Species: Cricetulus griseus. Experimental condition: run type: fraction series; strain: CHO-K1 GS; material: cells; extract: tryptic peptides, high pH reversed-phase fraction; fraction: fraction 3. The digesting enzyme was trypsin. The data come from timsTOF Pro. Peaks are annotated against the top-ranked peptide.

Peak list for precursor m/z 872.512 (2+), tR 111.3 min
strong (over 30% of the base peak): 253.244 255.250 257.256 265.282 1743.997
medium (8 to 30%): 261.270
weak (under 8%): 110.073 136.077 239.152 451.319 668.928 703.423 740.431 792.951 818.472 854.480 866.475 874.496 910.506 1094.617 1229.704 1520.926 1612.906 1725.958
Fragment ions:
y1 +K(tmtpro)	451.319
y4 +GMT	740.431
Call: (tmtpro)-TIVDTGIGMTK(tmtpro) (0.30); else (tmtpro)-TLVDTGIGMTK(tmtpro) (0.30)
Leucine and isoleucine cannot be told apart here.
Precursor neutral mass: 1743.009 Da